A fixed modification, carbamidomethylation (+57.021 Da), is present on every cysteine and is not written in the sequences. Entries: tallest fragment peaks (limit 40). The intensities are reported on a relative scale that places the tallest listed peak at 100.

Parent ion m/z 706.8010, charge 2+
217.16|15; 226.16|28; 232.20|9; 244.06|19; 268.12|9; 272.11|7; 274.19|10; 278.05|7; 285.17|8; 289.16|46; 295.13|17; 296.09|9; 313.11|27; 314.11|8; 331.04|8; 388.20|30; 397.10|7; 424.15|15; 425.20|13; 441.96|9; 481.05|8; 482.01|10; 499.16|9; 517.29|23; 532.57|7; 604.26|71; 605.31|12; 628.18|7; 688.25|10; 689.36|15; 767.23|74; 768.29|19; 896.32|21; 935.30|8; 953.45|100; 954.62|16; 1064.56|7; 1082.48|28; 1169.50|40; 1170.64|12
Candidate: ENSEGEYSEVGGR
Chance of being right: 0.99
Modified residues: none
Elemental formula: C56H85N17O26
Matched intensity: 77%
Bond coverage: 9 of 12
Species: Bacillus subtilis
Neutral mass: 1411.587 Da
Order taken from the database: E1-N2, G5-E6, G12-R13
Annotated peaks:
217.16|15 "?"; 226.16|28 "b2-H2O"; 232.20|9 "y2"; 244.06|19 "b2"; 268.12|9 "?"; 272.11|7 "y3-NH3"; 274.19|10 "?"; 278.05|7 "?"; 285.17|8 "?"; 289.16|46 "y3"; 295.13|17 "?"; 296.09|9 "?"; 313.11|27 "b3-H2O"; 314.11|8 "?"; 331.04|8 "b3"; 388.20|30 "y4"; 397.10|7 "?"; 424.15|15 "?"; 425.20|13 "?"; 441.96|9 "?"; 481.05|8 "?"; 482.01|10 "?"; 499.16|9 "b5-H2O"; 517.29|23 "y5"; 532.57|7 "?"; 604.26|71 "y6"; 605.31|12 "y6+i"; 628.18|7 "b6-H2O"; 688.25|10 "?"; 689.36|15 "?"; 767.23|74 "y7"; 768.29|19 "y7+i"; 896.32|21 "b8 or y8"; 935.30|8 "?"; 953.45|100 "y9"; 954.62|16 "y9+i"; 1064.56|7 "y10-H2O"; 1082.48|28 "y10"; 1169.50|40 "y11"; 1170.64|12 "y11+i"

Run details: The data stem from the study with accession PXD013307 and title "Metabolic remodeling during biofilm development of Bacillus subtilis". The biological material was derived from Bacillus subtilis subsp. subtilis NCIB 3610 = ATCC 6051 = DSM 10. The sample: strain: NCIB 3610; material: pellicle biofilm cells; time: 32 h. Digestion: trypsin. Fragmentation method: HCD. Low-resolution MS/MS; allow 0.5 m/z on fragment masses.